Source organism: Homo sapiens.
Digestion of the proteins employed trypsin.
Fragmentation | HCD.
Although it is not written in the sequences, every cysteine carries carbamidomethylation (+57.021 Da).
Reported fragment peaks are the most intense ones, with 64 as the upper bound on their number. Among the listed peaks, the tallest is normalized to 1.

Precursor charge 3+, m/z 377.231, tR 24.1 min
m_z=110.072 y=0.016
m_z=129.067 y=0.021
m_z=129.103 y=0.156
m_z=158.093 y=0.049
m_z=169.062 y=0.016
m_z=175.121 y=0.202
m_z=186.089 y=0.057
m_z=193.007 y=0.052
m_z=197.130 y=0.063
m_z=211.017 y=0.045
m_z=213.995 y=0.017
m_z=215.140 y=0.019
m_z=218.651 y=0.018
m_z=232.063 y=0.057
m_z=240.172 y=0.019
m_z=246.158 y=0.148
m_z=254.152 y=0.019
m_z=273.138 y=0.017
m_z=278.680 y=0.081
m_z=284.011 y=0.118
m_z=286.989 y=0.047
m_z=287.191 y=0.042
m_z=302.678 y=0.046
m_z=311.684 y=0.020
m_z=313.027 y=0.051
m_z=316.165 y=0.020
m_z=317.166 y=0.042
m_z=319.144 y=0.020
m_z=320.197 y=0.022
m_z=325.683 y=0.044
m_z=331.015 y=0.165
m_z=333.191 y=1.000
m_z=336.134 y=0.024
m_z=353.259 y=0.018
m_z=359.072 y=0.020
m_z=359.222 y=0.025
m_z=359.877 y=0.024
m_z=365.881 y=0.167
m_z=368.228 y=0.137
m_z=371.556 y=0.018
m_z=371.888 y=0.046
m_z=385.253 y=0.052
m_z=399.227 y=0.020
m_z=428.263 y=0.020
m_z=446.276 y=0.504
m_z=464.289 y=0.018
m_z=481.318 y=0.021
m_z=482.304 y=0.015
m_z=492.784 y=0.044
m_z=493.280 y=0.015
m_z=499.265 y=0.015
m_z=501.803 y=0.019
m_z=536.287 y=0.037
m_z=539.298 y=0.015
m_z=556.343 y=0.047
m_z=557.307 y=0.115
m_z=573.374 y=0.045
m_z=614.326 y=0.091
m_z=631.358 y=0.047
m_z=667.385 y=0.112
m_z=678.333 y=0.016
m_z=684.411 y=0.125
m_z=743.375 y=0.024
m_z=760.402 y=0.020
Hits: {"KKLEGQISAR": "confident"}
Mods: none
Molecular formula: C48H88N16O15
Backbone bonds with an ion: 8 of 9
Source protein: Oxidized low-density lipoprotein receptor 1 (OLR1, P78380)
Residues whose order the peaks leave open: none
Assigned peaks: 129.103 b2++ | 158.093 y1-NH3+ | 175.121 y1+ | 186.089 int. GQ | 240.172 b2-NH3+ | 246.158 y2+ | 278.680 b5++ | 316.165 y3-NH3+ | 333.191 y3+ | 353.259 b3-NH3+ | 371.556 prec-NH3+++ | 428.263 y4-H2O+ | 446.276 y4+ | 481.318 b4-H2O+ | 482.304 b4-NH3+ | 492.784 y9-NH3++ | 557.307 y5-NH3+ | 614.326 y6-NH3+ | 631.358 y6+ | 667.385 b6-NH3+ | 684.411 b6+ | 743.375 y7-NH3+ | 760.402 y7+